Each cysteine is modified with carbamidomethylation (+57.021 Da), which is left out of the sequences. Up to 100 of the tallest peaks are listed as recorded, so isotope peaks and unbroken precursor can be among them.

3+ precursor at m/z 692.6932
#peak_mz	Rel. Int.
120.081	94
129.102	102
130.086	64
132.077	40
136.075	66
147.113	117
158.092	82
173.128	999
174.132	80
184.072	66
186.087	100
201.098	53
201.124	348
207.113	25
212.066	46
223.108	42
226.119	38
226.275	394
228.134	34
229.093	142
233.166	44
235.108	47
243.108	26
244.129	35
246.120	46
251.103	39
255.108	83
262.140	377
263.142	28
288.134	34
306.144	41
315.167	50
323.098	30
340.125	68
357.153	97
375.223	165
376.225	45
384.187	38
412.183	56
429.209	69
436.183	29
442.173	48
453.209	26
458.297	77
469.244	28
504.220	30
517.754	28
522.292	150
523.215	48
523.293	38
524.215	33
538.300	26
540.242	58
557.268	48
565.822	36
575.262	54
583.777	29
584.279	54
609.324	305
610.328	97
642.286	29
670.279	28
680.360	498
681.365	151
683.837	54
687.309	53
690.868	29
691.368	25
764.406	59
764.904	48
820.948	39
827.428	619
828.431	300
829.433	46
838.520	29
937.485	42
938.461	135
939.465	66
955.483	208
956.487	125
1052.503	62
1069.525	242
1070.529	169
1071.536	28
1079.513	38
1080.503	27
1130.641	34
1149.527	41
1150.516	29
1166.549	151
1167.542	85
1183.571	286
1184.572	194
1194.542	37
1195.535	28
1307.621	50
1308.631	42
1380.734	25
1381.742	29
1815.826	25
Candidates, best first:
- NASYLFSYTENSIKPLTK	good
Modifications: none
Elemental formula: C95H146N22O30
Calculated mass: 2075.0575 Da
Mass error: +0.1 ppm
Matched intensity: 12%
Cleavages seen: 7 of 17
Matched peaks:
147.113  y1+
458.297  y4+
1130.641  y10+
565.822  y10++
1380.734  y12+
690.868  y12++
764.406  y13++
820.948  y14++
186.087  b2+
436.183  b4+
129.102  y1-H2O+
130.086  y1-NH3+
937.485  y16-NH3++
255.108  b3-H2O+
158.092  a2+
120.081  F immonium
136.075  Y immonium
691.368  y12++ iso1
764.904  y13++ iso1
1381.742  y12+ iso1

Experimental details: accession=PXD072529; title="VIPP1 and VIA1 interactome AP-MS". The study's record names Synechocystis sp. PCC 6803 and Chlamydomonas reinhardtii. Experimental condition: extract: co-immunoprecipitation eluate, in-gel trypsin digest. The proteins had been digested by trypsin. Peptides were fragmented with HCD.